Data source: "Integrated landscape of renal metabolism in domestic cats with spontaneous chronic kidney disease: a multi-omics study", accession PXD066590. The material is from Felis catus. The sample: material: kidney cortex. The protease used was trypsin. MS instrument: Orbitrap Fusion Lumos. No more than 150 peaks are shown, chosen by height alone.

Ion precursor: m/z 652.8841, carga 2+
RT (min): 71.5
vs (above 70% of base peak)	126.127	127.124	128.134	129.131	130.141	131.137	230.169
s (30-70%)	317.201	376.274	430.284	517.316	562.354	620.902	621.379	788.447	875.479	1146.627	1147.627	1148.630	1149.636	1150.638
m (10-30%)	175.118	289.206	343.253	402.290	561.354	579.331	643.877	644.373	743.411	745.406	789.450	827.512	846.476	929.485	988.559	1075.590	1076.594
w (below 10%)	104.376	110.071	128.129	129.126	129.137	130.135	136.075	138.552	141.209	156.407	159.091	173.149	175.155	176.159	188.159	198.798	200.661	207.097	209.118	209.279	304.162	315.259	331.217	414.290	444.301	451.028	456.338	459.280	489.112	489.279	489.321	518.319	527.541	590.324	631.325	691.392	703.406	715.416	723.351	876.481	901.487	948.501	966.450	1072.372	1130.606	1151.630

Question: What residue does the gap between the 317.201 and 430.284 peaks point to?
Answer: A residue mass of 113.084, that of leucine or isoleucine (L/I), matches the observed gap of 113.083.

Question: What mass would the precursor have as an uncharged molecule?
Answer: 1303.754 Da. Working: subtract the proton mass 1.00728 from the m/z, then multiply by 2.

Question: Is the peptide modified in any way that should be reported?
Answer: Yes, it has a TMT 6/10/11-plex tag on the N-terminus and a TMT 6/10/11-plex tag on K7.

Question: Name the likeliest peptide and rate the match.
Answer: (+229.16)-SISPEWK(+229.16) (0.99)

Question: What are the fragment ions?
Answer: 126.127 tag reporter; 127.124 tag reporter; 128.129 tag reporter; 128.134 tag reporter; 129.126 tag reporter; 129.131 tag reporter; 129.137 tag reporter; 130.135 tag reporter; 130.141 tag reporter; 131.137 tag reporter; 159.091 imm(W); 230.169 intact tag; 289.206 a_1; 317.201 b_1; 376.274 y_1; 402.290 a_2; 430.284 b_2; 489.321 a_3; 517.316 b_3; 518.319 b_3+i; 562.354 y_2; 643.877 p-H2O^2; 644.373 p-H2O^2+i; 691.392 y_3; 715.416 a_5; 743.411 b_5; 788.447 y_4; 789.450 y_4+i; 875.479 y_5; 876.481 y_5+i; 929.485 b_6; 988.559 y_6